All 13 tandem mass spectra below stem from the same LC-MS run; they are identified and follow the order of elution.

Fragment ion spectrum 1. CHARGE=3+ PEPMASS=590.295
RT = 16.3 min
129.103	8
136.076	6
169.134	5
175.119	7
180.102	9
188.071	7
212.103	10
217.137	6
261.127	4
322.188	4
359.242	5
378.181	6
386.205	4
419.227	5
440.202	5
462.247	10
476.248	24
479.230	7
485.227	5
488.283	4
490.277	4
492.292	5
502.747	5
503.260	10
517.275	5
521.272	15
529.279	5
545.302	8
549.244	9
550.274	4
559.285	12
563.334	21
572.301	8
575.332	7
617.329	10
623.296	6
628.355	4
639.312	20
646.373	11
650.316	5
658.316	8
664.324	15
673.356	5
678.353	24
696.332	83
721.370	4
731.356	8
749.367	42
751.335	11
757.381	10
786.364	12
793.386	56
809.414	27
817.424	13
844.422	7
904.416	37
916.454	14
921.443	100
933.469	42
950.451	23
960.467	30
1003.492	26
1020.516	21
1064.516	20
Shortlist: {"YKGTAPMPNIGYGSNAK": 0.90}
Chemical formula: C78H121N21O24S
Stretches of unproven order: Y1-A5, P6-M7, P8-N9, S14-K17
Fragment ions: y1-18 129.103; Y immonium 136.076; y4 419.227; y5 476.248; b5-18 503.260; b5 521.272; y6 639.312; y7 696.332; a7 721.370; b7-18 731.356; b7 749.367; y8 809.414; b9 960.467; y10-17 1003.492; y10 1020.516

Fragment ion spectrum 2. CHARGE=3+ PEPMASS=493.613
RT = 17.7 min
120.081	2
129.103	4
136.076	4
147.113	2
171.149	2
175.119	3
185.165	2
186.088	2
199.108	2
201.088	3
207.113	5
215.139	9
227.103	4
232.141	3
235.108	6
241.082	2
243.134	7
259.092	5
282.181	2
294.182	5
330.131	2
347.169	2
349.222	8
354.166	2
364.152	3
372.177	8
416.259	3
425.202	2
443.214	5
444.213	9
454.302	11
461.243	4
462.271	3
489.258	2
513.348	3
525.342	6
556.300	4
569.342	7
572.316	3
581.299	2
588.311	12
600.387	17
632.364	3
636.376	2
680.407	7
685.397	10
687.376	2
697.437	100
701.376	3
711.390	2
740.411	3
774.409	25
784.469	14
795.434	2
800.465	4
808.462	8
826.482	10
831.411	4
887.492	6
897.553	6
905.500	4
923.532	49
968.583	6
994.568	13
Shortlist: {"LEEIAPEPSLRPK": 0.99}
Chemical formula: C66H111N17O21
Stretches of unproven order: L1-E2, L10-P12
Fragment ions: y1-18 129.103; y1 147.113; internal PE-28 199.108; a2 215.139; internal PE 227.103; internal EE-18 241.082; b2 243.134; internal EE 259.092; internal IAP 282.181; y6^2 349.222; b3-18 354.166; b3 372.177; internal EEIA 443.214; y8^2 462.271; y4 513.348; b5 556.300; y5 600.387; y6-17 680.407; y6 697.437; y7-18 808.462; y7 826.482; y8 923.532; y9 994.568
Likely interfering peptide: VLSVGDGIAR, charge 2, m/z 493.79; its peaks: y1 175.119; y4 416.259; y6 588.311; y7 687.376; y8 774.409; y9 887.492

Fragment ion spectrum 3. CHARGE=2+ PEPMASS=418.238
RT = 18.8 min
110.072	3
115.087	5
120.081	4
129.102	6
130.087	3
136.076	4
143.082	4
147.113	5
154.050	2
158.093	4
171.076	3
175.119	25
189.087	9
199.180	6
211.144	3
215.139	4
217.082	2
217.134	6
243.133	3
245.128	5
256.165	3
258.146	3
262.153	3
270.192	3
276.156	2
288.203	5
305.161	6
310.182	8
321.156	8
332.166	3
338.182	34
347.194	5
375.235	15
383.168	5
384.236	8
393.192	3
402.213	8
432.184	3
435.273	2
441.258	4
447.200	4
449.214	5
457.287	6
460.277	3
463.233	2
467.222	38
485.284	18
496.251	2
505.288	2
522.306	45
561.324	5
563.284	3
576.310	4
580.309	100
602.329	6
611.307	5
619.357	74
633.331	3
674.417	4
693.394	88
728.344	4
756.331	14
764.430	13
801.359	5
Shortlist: {"AALLEYR": 0.99}
Chemical formula: C38H62N10O11
Stretches of unproven order: none
Fragment ions: a2 115.087; Y immonium 136.076; b2 143.082; y1-17 158.093; y1 175.119; internal LE-28 215.139; internal LE 243.133; b3 256.165; y2-17 321.156; y2 338.182; y3-18 449.214; y3 467.222; y4-17 563.284; y4 580.309; y5 693.394; y6 764.430

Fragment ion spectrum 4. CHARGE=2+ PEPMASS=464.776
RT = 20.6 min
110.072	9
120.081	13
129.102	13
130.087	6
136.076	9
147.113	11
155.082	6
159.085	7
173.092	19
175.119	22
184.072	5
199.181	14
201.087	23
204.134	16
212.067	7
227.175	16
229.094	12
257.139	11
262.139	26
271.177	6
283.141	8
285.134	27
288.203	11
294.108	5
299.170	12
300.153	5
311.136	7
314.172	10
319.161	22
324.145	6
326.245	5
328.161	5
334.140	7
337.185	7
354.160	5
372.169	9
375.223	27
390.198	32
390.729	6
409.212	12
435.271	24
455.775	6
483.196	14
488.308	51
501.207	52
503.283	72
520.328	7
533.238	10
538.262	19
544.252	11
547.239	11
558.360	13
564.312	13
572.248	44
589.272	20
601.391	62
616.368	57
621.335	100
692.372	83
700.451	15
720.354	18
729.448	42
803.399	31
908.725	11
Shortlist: {"NNVLLIDK": 0.99}
Chemical formula: C41H73N11O13
Stretches of unproven order: none
Fragment ions: y1-18 129.102; y1-17 130.087; y1 147.113; b2-17 212.067; b2 229.094; y2 262.139; b3-17 311.136; b3 328.161; y3 375.223; precursor-18^2 455.775; y4 488.308; y5 601.391
Likely interfering peptide: AELLLADGK, charge 2, m/z 465.27; its peaks: b2 201.087; y2 204.134; b3 314.172; y3 319.161; y4 390.198; y5 503.283; y6 616.368; y7 729.448

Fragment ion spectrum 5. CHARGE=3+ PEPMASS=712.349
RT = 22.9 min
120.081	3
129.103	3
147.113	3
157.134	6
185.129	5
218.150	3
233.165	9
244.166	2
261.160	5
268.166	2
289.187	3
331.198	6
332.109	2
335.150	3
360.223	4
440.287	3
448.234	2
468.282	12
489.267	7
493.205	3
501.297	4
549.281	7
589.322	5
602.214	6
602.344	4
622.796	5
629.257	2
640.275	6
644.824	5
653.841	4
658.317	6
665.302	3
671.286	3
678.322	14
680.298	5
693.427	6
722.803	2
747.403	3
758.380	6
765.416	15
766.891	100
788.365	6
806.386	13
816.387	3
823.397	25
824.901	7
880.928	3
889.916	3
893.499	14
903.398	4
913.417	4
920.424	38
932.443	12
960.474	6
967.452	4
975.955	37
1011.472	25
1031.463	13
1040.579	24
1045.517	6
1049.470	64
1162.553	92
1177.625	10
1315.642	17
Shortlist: {"IASSEDPEEHFKYIEAAAK": 0.99}
Chemical formula: C95H143N23O33
Stretches of unproven order: S4-D6, P7-E8
Fragment ions: F immonium 120.081; y1-18 129.103; y1 147.113; a2 157.134; b2 185.129; y2 218.150; a3 244.166; y3 289.187; internal SED 332.109; y4 360.223; y5 489.267; internal PEEH 493.205; y10^2 589.322; y6 602.344; internal PEEHF 640.275; y11^2 653.841; y7-18 747.403; y13-17^2 758.380; y7 765.416; y13^2 766.891; y8 893.499; y16^2 932.443; y17-17^2 967.452; y17^2 975.955; y18^2 1011.472; y9 1040.579; y10 1177.625
Likely interfering peptide: FIIENQETIC[Carbamidomethyl]R, charge 2, m/z 711.86; its peaks: b2 261.160; y2 335.150; y3 448.234; y4 549.281; y5 678.322; y6 806.386; y7 920.424; y8 1049.470; y9 1162.553

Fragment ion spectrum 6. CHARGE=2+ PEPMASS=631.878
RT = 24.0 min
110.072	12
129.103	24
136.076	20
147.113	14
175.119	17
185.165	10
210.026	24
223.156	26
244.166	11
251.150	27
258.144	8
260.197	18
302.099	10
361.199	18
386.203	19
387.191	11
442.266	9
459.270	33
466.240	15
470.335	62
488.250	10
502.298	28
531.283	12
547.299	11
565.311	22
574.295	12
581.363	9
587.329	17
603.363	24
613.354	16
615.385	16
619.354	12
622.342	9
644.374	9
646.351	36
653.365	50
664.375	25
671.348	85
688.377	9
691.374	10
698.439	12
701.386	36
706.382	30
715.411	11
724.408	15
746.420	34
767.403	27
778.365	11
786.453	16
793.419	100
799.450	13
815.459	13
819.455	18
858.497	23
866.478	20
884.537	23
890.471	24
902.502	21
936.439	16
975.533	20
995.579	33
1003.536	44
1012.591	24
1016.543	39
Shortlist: {"HLQSVVEPLLK": 0.99}
Chemical formula: C58H99N15O16
Stretches of unproven order: H1-L2
Fragment ions: H immonium 110.072; y1-18 129.103; y1 147.113; a2 223.156; b2 251.150; y2 260.197; b3-18 361.199; b4 466.240; y4 470.335; b5-18 547.299; b5 565.311; y5-18 581.363; b6 664.375; y6 698.439; b7 793.419; y8 884.537; b8 890.471; y9-17 995.579; y9 1012.591

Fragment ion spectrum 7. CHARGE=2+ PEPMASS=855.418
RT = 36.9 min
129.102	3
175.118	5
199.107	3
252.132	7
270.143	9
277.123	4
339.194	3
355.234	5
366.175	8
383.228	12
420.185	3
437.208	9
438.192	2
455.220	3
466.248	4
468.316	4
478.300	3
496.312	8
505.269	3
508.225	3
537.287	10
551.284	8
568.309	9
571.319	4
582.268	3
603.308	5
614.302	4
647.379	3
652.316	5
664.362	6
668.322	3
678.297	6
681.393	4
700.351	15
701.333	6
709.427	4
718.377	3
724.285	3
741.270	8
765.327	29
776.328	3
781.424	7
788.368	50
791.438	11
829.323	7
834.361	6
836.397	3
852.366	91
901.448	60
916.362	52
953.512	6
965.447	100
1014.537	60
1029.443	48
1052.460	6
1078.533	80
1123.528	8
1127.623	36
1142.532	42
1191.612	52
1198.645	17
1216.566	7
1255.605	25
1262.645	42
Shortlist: {"ANPTALLLSSC[Carbamidomethyl]M[Oxidation]M[Oxidation]LR": 0.99}
Chemical formula: C70H124N20O23S3
Stretches of unproven order: A1-A5, S10-C11, M12-L14
Fragment ions: y1 175.118; internal PTA-18 252.132; internal PTA 270.143; b4-18 366.175; internal PTAL 383.228; b5-18 437.208; b5-17 438.192; b5 455.220; internal PTALL 496.312; b6-17 551.284; b6 568.309; y4 582.268; b7-17 664.362; y5-64 678.297; b7 681.393; y6-64 765.327; y6 829.323; y7-64 852.366; y7 916.362; y8-64 965.447; y8 1029.443; y9-64 1078.533; y9 1142.532; y10-64 1191.612; y10 1255.605; y11-64 1262.645

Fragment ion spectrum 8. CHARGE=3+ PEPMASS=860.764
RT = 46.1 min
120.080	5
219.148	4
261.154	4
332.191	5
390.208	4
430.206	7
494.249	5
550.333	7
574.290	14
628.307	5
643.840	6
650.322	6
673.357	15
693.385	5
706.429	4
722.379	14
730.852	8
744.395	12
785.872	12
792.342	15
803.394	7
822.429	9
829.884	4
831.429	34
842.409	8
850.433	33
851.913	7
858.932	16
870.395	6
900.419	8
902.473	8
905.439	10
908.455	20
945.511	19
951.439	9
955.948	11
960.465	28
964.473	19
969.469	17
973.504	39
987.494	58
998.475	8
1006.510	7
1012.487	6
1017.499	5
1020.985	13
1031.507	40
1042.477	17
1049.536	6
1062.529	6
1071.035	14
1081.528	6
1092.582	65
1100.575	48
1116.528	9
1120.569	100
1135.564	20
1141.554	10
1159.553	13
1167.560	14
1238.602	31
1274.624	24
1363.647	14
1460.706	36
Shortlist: {"NALAAVLQAASSTGSPVHLSEADQSR": 0.90}
Chemical formula: C107H178N34O40
Stretches of unproven order: N1-V6, A9-S11, S12-S15, S20-D23, Q24-R26
Fragment ions: y3 390.208; y15^2 785.872; y7 792.342; y18^2 900.419; y8 905.439; y19-17^2 955.948; y19^2 964.473; y20-17^2 1012.487; y20^2 1020.985; y9 1042.477; y10 1141.554; y11 1238.602

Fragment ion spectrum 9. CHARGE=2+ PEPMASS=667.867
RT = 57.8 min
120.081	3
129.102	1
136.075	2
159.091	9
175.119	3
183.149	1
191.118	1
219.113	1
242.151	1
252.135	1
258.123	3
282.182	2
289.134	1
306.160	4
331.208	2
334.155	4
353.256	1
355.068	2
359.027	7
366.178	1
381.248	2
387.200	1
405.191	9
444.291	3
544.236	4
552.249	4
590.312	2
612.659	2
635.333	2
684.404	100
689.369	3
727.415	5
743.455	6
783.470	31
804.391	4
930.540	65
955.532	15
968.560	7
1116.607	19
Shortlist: {"FAWFVPALVER": 0.99}
Chemical formula: C67H95N15O14
Stretches of unproven order: F1-A2, P6-E10
Fragment ions: F immonium 120.081; W immonium 159.091; y1 175.119; a2 191.118; b2 219.113; internal AW 258.123; internal PAL 282.182; internal WF-28 306.160; internal WF 334.155; internal VPAL 381.248; b3 405.191; y6 684.404; y7 783.470; y8 930.540

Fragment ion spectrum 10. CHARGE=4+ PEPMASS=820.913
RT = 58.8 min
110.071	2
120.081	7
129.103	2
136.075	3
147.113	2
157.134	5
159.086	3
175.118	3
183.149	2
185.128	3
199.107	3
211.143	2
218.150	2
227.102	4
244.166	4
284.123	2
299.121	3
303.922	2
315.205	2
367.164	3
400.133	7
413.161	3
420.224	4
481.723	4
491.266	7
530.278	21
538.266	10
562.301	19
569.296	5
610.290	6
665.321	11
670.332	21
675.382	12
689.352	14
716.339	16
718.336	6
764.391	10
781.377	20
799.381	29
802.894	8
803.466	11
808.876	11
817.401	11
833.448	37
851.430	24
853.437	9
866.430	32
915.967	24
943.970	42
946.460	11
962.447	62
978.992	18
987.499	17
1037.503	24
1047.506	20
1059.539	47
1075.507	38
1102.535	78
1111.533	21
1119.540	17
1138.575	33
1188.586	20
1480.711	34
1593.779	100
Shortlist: {"GPRPFDEYIIYELHVGSFTPEGTLAAAMAK": 0.99}
Chemical formula: C151H226N36O44S
Stretches of unproven order: G1-D6, Y11-E12, H14-G16, F18-T19, P20-E21, G22-T23, A27-M28
Fragment ions: H immonium 110.071; F immonium 120.081; y1-18 129.103; Y immonium 136.075; y1 147.113; internal LA-28 157.134; internal LA 185.128; internal TP 199.107; y2 218.150; internal PE 227.102; internal PEG 284.123; y4 420.224; b8^2 481.723; y5 491.266; y11^2 530.278; b9^2 538.266; y6 562.301; internal PEGTLA 569.296; b6 670.332; y7 675.382; y14-17^2 689.352; b7-18 781.377; b7 799.381; y9 833.448; b16^2 943.970; b8 962.447; b17-17^2 978.992; b17^2 987.499; y11 1059.539; b9 1075.507; b19-18^2 1102.535; b19^2 1111.533; b10 1188.586; b12 1480.711; b13 1593.779

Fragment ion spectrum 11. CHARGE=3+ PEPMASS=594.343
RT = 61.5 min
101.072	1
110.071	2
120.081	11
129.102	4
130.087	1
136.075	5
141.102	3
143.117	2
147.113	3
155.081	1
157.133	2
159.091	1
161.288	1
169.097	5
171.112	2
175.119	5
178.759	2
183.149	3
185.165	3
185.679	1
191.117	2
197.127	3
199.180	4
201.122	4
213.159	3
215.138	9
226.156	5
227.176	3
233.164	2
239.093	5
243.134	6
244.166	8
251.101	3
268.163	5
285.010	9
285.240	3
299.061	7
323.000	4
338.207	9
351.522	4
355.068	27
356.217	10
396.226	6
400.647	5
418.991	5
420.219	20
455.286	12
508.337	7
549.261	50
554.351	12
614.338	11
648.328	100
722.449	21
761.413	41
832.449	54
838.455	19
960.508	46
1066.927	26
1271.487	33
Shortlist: {"ELLVVPAVQAIVESTGR": 0.99}
Chemical formula: C79H137N21O25
Stretches of unproven order: E1-L2, P6-A7, S14-G16
Fragment ions: Q immonium 101.072; internal PA-28 141.102; internal AV-28 143.117; internal PA 169.097; internal AV 171.112; y1 175.119; internal LV-28 185.165; internal VP 197.127; internal LL-28 199.180; internal LV 213.159; a2 215.138; internal LL 227.176; b2 243.134; internal VPA 268.163; b3-18 338.207; b3 356.217; internal PAVQ 396.226; y4 420.219; b4 455.286; y5 549.261; b5 554.351; y12^2 614.338; y6 648.328; b7 722.449; y7 761.413; y8 832.449; y9 960.508

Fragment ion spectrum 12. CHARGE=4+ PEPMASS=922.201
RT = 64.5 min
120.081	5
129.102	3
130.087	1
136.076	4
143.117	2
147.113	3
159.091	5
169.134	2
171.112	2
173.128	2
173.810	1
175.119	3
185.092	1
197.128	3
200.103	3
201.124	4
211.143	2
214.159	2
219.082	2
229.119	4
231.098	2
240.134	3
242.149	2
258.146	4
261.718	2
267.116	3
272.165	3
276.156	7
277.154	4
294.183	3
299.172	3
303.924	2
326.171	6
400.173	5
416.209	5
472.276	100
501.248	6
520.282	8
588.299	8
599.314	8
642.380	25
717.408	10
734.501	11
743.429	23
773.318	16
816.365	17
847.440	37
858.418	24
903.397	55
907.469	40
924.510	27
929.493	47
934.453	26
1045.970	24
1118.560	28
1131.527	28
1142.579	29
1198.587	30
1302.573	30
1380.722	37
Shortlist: {"EASKAEAESVEGGGPC[Carbamidomethyl]VTEADIASIVAQWTGIPVEK": 0.90}
Chemical formula: C158H253N41O58S
Stretches of unproven order: E1-K4, A5-E8, V10-E11, P15-Q28, G31-I32, P33-V34
Fragment ions: y1-18 129.102; y1-17 130.087; internal VA-28 143.117; y1 147.113; W immonium 159.091; internal PV-28 169.134; internal VA 171.112; internal VT-28 173.128; internal PV 197.128; internal AQ 200.103; internal VT 201.124; internal IP 211.143; internal VE 229.119; internal TE 231.098; y2-18 258.146; y2 276.156; internal VAQ 299.172; internal PVE 326.171; b8-17^2 400.173; b4 416.209; y4 472.276; y9-18^2 520.282; y6 642.380; y7 743.429; b8 816.365; b9 903.397; y8 929.493; b11 1131.527; b14 1302.573

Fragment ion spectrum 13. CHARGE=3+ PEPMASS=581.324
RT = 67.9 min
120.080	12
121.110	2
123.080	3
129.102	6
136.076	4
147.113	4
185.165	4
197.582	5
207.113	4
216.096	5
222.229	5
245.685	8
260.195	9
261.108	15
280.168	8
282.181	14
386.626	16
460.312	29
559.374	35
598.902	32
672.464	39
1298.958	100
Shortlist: {"TNIM[Oxidation]YAVNFLVSLLK": 0.90}
Chemical formula: C81H132N18O22S
Stretches of unproven order: T1-N2, I3-F9, S12-L13
Fragment ions: F immonium 120.080; y1-18 129.102; Y immonium 136.076; y1 147.113; b2 216.096; y2 260.195; y4 460.312; y5 559.374; y6 672.464

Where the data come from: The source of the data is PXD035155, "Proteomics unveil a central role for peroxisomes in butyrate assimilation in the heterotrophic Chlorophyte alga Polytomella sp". The origin of the sample is Polytomella sp. SAG 198.80. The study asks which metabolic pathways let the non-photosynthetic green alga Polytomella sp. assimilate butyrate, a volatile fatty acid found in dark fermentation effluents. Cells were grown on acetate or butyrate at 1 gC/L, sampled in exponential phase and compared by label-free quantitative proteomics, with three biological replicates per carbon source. Recorded for this sample: strain: SAG 198.80; material: cells; medium: HAP medium with acetate (1 gC/L); time: exponential growth phase. Proteins were digested with trypsin. Instrument for these spectra: Q Exactive HF.